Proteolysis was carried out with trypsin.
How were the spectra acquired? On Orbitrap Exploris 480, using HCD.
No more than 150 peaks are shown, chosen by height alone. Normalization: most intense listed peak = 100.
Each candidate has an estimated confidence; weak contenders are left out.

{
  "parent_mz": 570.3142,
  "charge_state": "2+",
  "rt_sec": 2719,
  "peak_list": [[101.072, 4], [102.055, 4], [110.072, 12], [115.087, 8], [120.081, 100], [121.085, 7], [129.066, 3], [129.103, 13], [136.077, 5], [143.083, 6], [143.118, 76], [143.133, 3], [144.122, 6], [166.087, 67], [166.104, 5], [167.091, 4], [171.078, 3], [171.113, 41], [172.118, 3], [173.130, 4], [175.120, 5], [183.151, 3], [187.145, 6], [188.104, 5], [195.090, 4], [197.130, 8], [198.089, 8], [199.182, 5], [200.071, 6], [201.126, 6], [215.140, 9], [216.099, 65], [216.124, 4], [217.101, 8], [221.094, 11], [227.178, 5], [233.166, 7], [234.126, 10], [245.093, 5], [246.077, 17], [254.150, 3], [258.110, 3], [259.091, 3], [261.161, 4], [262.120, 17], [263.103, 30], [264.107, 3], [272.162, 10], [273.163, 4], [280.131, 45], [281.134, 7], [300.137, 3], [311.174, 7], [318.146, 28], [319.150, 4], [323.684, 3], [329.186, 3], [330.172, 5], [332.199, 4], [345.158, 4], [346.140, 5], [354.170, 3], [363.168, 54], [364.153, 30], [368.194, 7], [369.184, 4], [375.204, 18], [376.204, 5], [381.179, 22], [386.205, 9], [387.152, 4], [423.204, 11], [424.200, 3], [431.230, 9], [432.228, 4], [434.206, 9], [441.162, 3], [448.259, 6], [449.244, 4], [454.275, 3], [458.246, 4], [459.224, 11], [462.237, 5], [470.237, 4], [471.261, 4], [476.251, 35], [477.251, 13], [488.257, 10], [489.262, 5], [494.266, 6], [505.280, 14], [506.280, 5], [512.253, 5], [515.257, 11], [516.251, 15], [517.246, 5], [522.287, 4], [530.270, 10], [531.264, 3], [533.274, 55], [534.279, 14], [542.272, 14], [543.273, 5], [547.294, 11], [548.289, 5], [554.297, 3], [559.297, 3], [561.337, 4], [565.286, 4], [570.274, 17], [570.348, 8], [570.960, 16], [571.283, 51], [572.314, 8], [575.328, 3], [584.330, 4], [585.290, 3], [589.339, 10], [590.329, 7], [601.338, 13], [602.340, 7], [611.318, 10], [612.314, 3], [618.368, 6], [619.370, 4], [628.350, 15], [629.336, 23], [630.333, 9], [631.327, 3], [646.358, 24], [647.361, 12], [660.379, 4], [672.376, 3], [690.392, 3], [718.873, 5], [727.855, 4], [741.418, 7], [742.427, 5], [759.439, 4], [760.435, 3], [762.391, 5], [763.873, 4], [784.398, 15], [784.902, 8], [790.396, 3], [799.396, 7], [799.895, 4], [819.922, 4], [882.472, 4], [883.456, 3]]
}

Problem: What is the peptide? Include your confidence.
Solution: AVTNFIITNF
Conf.: 0.99

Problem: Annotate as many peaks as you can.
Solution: 120.081 (immonium F) | 143.118 (a2) | 166.087 (y1) | 216.099 (int(TN)) | 533.274 (b5) | 363.168 (y3-H2O) | 280.131 (y2) | 171.113 (b2) | 476.251 (y4-H2O) | 263.103 (y2-NH3) | 364.153 (y3-NH3) | 646.358 (b6) | 629.336 (b6-NH3) | 381.179 (y3) | 375.204 (int(NFI)) | 262.120 (y2-H2O) | 628.350 (b6-H2O) | 516.251 (b5-NH3) | 505.280 (a5) | 534.279 (b5 M+1) | 477.251 (y4-H2O M+1) | 647.361 (b6 M+1) | 589.339 (y5-H2O) | 272.162 (b3) | 386.205 (b4) | 215.140 (int(IT)) | 630.333 (b6-NH3 M+1) | 217.101 (int(TN) M+1) | 198.089 (int(TN-H2O)) | 197.130 (int(IT-H2O)) | 368.194 (b4-H2O) | 281.134 (y2 M+1) | 233.166 (int(FI-CO)) | 121.085 (immonium F M+1) | 311.174 (int(ITN-H2O)) | 144.122 (a2 M+1) | 618.368 (a6) | 494.266 (y4) | 187.145 (int(IT-CO)) | 201.126 (int(VT)) | 376.204 (int(NFI) M+1) | 199.182 (int(II-CO)) | 188.104 (int(TN-CO)) | 462.237 (int(VTNF)) | 506.280 (a5 M+1) | 227.178 (int(II)) | 261.161 (int(FI)) | 273.163 (b3 M+1) | 759.439 (b7) | 167.091 (y1 M+1) | 173.130 (int(VT-CO)) | 619.370 (a6 M+1) | 329.186 (int(ITN)) | 254.150 (b3-H2O) | 264.107 (y2-NH3 M+1) | 172.118 (b2 M+1)

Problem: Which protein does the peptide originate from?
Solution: Conserved hypothetical archaeal protein (MMP0934, Q6LYQ4, Methanococcus maripaludis), residues 339 to 348.

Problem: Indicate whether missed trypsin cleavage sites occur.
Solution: No missed sites.

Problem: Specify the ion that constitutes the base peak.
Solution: The annotation at m/z 120.081 is immonium F, which stands for the immonium ion of phenylalanine.

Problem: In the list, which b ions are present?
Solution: b2, b3, b4, b5, b6 and b7.